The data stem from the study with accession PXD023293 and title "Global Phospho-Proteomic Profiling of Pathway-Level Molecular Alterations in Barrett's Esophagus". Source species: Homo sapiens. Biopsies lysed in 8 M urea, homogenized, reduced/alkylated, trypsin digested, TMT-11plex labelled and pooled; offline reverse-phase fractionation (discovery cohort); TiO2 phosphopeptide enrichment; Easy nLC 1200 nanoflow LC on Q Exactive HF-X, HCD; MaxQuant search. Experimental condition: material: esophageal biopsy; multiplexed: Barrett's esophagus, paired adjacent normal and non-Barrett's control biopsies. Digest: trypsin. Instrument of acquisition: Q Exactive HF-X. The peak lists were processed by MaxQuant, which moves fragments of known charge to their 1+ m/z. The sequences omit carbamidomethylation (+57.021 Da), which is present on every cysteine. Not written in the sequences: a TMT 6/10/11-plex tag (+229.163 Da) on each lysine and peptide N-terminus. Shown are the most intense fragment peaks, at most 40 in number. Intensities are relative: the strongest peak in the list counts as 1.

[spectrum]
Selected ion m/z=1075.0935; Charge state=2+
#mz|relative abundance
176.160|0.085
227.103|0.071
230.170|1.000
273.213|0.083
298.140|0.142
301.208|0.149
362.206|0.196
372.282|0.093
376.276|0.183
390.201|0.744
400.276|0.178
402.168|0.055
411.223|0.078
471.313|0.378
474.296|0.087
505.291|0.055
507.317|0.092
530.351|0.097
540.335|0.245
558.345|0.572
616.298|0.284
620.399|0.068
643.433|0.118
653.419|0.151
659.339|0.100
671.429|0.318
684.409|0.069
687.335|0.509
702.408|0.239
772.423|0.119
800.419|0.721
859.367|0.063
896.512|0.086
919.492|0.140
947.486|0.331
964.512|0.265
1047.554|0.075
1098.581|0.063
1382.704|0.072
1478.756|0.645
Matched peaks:
230.17 → cleaved tag
390.20 → int FEL
1478.76 → y10
558.35 → b4
471.31 → b3
671.43 → b5
540.34 → b4-18
376.28 → y1
400.28 → b2
653.42 → b5-18
301.21 → b1
643.43 → a5
530.35 → a4
372.28 → a2
507.32 → y2
896.51 → y5
273.21 → a1
620.40 → y3
Shortlist:
#1 AVASLPPEQMFELMK (99%)
Modifications: only the fixed ones
Calculated mass: 2148.1729 Da
Mass error: -0.2 ppm
Matched intensity: 58%
Cleavages seen: 9 of 14
Measured neutral mass: 2148.172 Da